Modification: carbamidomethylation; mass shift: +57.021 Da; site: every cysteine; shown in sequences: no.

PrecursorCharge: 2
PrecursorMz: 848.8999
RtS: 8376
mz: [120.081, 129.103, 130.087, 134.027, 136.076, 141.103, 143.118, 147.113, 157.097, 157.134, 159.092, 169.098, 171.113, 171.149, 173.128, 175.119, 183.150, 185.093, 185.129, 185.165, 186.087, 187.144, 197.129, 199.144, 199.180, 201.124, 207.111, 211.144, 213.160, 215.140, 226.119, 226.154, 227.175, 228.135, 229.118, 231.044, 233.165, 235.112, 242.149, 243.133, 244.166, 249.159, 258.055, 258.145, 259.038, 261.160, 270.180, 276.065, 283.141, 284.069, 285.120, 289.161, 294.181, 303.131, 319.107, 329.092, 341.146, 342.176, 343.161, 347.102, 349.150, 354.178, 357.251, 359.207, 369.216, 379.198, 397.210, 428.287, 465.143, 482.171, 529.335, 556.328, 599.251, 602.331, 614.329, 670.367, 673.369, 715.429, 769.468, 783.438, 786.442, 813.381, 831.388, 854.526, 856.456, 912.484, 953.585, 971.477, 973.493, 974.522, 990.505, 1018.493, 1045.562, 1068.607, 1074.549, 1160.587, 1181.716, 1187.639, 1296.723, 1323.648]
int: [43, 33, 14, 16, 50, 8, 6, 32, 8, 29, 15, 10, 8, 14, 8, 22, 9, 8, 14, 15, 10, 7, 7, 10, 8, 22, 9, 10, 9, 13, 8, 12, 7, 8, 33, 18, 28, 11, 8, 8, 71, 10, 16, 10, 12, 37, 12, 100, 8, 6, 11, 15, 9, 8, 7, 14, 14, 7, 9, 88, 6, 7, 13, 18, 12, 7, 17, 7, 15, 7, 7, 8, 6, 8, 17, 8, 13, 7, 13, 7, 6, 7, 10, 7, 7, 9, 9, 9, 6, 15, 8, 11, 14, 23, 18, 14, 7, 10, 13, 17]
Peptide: CN(+0.98)AYLTEEWTALPK
Chance of being right: 0.99
PTMs: deamidation on N2
Formula: C76H113N17O25S
Mass error: +2.3 ppm
Intensity explained: 35%
Bond coverage: 10 of 13
Source protein: MICOS complex subunit MIC27 (moma-1, Q21154)
Organism: Caenorhabditis elegans
Order not fixed by the main ion series: C1-N2, E7-W9
Annotated peaks: 129.103 [y1-H2O]; 130.087 [y1-NH3]; 136.076 [Y immonium]; 147.113 [y1]; 159.092 [W immonium]; 226.154 [y2-H2O]; 244.166 [y2]; 258.055 [b2-H2O]; 259.038 [b2-NH3]; 276.065 [b2]; 319.107 [a3]; 329.092 [b3-H2O]; 347.102 [b3]; 357.251 [y3]; 428.287 [y4]; 529.335 [y5]; 973.493 [y8]; 1074.549 [y9]; 1187.639 [y10]

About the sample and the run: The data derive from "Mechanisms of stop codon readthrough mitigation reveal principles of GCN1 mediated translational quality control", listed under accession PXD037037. The study covers Caenorhabditis elegans and Homo sapiens. The proteins had been digested by trypsin. Precursors were fragmented using HCD; instrument: Q Exactive HF.